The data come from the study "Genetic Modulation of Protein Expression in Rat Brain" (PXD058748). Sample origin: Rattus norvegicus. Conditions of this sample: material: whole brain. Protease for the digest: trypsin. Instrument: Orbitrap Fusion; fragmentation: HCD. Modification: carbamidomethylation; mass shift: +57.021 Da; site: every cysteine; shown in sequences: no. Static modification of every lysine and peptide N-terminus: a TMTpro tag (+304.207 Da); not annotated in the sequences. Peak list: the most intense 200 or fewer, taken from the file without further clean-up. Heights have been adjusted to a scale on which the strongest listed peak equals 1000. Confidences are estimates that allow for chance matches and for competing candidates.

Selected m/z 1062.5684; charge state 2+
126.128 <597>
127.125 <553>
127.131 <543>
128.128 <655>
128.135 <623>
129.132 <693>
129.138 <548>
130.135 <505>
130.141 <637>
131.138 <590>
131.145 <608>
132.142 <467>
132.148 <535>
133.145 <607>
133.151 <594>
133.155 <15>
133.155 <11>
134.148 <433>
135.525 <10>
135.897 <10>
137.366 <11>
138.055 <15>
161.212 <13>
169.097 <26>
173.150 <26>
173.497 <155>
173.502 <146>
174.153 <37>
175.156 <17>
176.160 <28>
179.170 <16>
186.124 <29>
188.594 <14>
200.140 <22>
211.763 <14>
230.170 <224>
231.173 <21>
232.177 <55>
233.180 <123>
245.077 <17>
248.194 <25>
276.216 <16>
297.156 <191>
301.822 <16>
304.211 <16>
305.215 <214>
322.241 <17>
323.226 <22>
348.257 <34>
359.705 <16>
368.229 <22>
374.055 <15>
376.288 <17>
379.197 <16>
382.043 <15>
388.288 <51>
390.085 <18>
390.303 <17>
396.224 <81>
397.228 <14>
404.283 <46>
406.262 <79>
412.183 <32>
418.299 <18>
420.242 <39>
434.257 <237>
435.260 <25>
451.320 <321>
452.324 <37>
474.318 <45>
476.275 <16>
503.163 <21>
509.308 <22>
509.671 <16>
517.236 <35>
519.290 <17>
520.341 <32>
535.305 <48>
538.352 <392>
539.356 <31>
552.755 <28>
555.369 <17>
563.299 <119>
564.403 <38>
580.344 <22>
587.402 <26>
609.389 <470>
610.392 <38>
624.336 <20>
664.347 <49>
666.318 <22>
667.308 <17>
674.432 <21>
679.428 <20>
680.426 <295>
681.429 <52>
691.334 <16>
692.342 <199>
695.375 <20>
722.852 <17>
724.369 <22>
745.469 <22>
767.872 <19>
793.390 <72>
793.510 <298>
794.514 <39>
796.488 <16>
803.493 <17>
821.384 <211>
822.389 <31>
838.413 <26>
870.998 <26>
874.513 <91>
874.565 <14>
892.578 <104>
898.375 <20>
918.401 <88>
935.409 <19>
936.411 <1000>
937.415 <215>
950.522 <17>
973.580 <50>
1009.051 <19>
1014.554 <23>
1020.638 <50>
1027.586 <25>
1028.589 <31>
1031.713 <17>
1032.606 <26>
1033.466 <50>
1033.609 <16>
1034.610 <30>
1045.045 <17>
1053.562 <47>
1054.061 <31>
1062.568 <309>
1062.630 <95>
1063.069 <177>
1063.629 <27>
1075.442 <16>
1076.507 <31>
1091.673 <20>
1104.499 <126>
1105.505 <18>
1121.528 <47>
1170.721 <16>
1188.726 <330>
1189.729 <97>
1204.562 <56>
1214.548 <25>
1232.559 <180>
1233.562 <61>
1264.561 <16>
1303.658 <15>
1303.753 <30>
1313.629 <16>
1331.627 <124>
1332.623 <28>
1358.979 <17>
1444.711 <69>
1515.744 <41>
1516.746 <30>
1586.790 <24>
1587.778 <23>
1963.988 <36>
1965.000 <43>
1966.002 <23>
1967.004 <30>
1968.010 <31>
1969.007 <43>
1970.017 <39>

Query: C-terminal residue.
K, lysine.

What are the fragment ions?
126.128 is tag reporter, 127.125 is tag reporter, 127.131 is tag reporter, 128.128 is tag reporter, 128.135 is tag reporter, 129.132 is tag reporter, 129.138 is tag reporter, 130.135 is tag reporter, 130.141 is tag reporter, 131.138 is tag reporter, 131.145 is tag reporter, 132.142 is tag reporter, 132.148 is tag reporter, 133.145 is tag reporter, 133.151 is tag reporter, 133.155 is tag reporter, 133.155 is tag reporter, 134.148 is tag reporter, 169.097 is PA internal, 245.077 is ED internal, 297.156 is PAQ internal, 305.215 is whole tag, 396.224 is PAQV internal, 397.228 is PAQV internal isotope, 406.262 is a1, 412.183 is DPAQ internal, 434.257 is b1, 435.260 is b1 isotope, 451.320 is y1, 452.324 is y1 isotope, 503.163 is EEED internal, 509.308 is PAQVL internal, 520.341 is y2-H2O, 535.305 is a2, 538.352 is y2, 539.356 is y2 isotope, 563.299 is b2, 580.344 is PAQVLA internal, 609.389 is y3, 610.392 is y3 isotope, 664.347 is a3, 680.426 is y4, 681.429 is y4 isotope, 692.342 is b3, 793.390 is a4, 793.510 is y5, 794.514 is y5 isotope, 821.384 is b4, 822.389 is b4 isotope, 874.565 is y6-H2O, 892.578 is y6, 918.401 is b5-H2O, 936.411 is b5, 937.415 is b5 isotope, 1020.638 is y7, 1033.466 is b6, 1053.562 is prec-H2O(2+), 1054.061 is prec-H2O(2+) isotope, 1062.568 is prec(2+), 1063.069 is prec(2+) isotope, 1076.507 is a7, 1091.673 is y8, 1104.499 is b7, 1105.505 is b7 isotope, 1170.721 is y9-H2O, 1188.726 is y9, 1189.729 is y9 isotope, 1204.562 is a8, 1214.548 is b8-H2O, 1232.559 is b8, 1233.562 is b8 isotope, 1303.753 is y10, 1331.627 is b9, 1332.623 is b9 isotope, 1444.711 is b10, 1515.744 is b11, 1516.746 is b11 isotope, 1586.790 is b12

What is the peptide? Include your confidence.
EEEEDPAQVLAASK, confident, 99%